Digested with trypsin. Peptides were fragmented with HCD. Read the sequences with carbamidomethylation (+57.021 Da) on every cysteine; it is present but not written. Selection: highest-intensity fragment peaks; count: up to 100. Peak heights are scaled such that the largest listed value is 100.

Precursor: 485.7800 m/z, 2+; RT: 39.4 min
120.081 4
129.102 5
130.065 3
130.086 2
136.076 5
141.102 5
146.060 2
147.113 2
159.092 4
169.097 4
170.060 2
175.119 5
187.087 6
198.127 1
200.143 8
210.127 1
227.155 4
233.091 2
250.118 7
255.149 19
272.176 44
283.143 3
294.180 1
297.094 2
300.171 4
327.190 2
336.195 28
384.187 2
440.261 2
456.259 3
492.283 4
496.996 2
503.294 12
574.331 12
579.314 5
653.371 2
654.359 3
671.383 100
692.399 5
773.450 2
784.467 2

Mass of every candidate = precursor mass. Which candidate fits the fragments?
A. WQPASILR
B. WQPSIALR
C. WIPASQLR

Candidate C, WIPASQLR. Matched ions (b and y): 2 for A, 2 for B and 7 for C.

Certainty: high
Annotated peaks: 141.102 -> int PA-CO, 159.092 -> imm(W), 169.097 -> int PA, 175.119 -> y1, 272.176 -> a2, 300.171 -> b2, 327.190 -> y6-H2O++, 336.195 -> y6++, 384.187 -> int PASQ, 503.294 -> y4, 574.331 -> y5, 653.371 -> y6-H2O, 654.359 -> y6-NH3, 671.383 -> y6, 784.467 -> y7